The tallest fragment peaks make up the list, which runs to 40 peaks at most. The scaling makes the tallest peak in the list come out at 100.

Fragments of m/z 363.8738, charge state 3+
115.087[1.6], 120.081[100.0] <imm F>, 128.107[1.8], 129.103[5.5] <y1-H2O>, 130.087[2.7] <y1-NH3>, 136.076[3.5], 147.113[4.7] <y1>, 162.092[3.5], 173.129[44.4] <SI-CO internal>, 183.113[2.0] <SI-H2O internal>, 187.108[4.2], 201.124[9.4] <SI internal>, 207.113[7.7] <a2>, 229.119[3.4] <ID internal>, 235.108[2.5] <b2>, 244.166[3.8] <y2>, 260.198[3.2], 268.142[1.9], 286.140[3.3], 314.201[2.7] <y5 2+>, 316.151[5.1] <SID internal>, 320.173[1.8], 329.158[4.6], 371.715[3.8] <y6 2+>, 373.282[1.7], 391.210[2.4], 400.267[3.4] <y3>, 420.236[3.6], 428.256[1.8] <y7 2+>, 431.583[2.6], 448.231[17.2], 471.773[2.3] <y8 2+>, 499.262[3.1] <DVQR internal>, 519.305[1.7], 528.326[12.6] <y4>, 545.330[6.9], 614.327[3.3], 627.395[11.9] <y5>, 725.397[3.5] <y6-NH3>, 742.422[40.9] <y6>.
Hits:
* FSIDVQRPK 99%
Mods: none
Elemental formula: C49H80N14O14
Theoretical neutral mass: 1088.5978 Da
Mass error: +1.6 ppm
Matched intensity: 80%
Protein: AHNAK nucleoprotein (ahnak, F1QZ50)
Location: 374-382
Organism: Danio rerio
Order not fixed by the main ion series: none

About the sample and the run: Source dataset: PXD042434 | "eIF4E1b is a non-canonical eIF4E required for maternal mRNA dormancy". Source species: Danio rerio. The proteins had been digested by trypsin. Fragmentation used: HCD.